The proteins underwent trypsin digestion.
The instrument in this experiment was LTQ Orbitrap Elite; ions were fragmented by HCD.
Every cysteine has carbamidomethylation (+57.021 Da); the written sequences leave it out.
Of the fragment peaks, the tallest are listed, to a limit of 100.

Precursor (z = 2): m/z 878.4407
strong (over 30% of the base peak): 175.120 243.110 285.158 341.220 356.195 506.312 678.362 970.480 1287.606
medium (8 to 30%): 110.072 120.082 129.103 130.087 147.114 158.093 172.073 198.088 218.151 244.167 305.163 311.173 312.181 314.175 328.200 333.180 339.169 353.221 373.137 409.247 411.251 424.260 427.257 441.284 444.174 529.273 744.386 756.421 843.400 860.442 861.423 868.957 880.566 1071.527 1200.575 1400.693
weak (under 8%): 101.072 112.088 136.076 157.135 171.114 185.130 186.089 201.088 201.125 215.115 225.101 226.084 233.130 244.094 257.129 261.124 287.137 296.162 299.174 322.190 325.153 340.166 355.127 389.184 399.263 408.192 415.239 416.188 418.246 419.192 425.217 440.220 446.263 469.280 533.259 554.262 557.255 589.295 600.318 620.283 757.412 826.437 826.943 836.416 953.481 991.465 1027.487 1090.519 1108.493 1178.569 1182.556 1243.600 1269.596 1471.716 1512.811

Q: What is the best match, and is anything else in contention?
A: IGNAISETPEGFEVHR
Conf.: 99%

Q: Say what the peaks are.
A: 110.07: imm(H), 112.09: imm(R-NH3), 120.08: imm(F), 158.09: y1-NH3, 171.11: b2, 175.12: y1, 243.11: int(GNA), 285.16: b3, 299.17: int(NAI), 312.18: y2, 328.20: a4, 339.17: b4-NH3, 356.20: b4, 411.25: y3, 441.28: a5, 469.28: b5, 744.39: y6, 970.48: y8, 1071.53: y9, 1182.56: y10-H2O, 1200.58: y10, 1269.60: y11-H2O, 1287.61: y11, 1400.69: y12, 1471.72: y13

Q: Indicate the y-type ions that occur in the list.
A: y1, y2, y3, y6, y8, y9, y10, y11, y12 and y13.

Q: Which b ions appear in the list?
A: b2, b3, b4 and b5.

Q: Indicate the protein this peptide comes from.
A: 2-oxoglutarate dehydrogenase, mitochondrial (KGD1, A0A1D8PJ26), residues 599 to 614.